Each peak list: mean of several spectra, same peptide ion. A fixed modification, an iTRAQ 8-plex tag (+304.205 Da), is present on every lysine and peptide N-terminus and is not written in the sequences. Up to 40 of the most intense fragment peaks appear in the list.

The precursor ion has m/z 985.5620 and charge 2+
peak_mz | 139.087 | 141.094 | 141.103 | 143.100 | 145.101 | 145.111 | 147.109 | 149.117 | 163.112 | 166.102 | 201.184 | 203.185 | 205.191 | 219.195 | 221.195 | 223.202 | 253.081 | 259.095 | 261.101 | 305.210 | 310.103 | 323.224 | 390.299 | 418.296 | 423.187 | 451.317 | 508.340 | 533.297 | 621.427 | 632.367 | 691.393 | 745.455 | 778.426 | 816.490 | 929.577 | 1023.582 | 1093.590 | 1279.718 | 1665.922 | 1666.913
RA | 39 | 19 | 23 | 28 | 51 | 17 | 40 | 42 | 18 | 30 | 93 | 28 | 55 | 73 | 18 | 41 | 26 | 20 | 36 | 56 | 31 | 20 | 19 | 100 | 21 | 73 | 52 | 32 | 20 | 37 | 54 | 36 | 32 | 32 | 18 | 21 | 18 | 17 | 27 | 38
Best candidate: LTGDSPFAANALGK, 99%
Modifications: only the fixed ones; Elemental formula: C74[13C]14H144N22[15N]2O26; Monoisotopic mass: 1969.1094 Da; Share of listed intensity explained: 30%; Backbone bonds with an ion: 7 of 13; Residues the ladder does not order: T2-D4, P6-A8, A9-A11
Peaks accounted for: 451.317 y1, 508.340 y2, 621.427 y3, 1279.718 y10, 418.296 b1, 691.393 b4, 778.426 b5, 1093.590 b8, 390.299 a1, 305.210 tag ion

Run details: Origin (species): Escherichia coli. The fragmentation method was HCD.